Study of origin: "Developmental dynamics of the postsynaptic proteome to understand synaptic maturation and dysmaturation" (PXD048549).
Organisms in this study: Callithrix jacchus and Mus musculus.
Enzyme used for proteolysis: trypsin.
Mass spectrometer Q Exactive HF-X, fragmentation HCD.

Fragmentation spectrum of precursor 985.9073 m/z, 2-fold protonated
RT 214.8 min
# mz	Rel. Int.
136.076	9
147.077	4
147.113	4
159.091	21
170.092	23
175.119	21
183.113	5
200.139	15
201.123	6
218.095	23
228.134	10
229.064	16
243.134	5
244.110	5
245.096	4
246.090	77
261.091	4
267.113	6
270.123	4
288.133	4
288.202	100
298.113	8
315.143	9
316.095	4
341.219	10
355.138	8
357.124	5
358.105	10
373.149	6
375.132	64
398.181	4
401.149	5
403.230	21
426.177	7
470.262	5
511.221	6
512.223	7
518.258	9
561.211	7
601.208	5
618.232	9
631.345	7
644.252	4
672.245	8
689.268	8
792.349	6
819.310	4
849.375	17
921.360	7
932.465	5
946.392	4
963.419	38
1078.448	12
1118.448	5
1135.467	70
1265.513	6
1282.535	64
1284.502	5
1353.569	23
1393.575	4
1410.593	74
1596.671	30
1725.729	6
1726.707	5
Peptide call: NMEWGAFGDNGC(+58.01)LDDIR (confidence 85%); or NMEWGAFGDNGC(+58.01)LDDLR (confidence 15%)
Modifications: carboxymethylation on C12
Calculated mass: 1969.7935 Da
Backbone bonds with an ion: 15 of 16
Ion assignments, taking the likeliest candidate:
288.202	y2
246.090	b2
1410.593	y13
1135.467	y10
375.132	b3
1282.535	y11
963.419	y8
1596.671	y14
218.095	a2
1353.569	y12
175.119	y1
403.230	y3
159.091	immonium W
849.375	y7
229.064	b2-NH3
1078.448	y9
358.105	b3-NH3
618.232	b5
315.143	internal WGA
518.258	y4
355.138	internal EWG-H2O
689.268	b6
672.245	b6-NH3
631.345	y5
561.211	b4
1725.729	y15
373.149	internal EWG
792.349	y6
1265.513	y11-NH3
1118.448	y10-NH3
357.124	b3-H2O
244.110	internal WG
601.208	b5-NH3
946.392	y8-NH3
819.310	b7-NH3
1393.575	y13-NH3
261.091	internal ME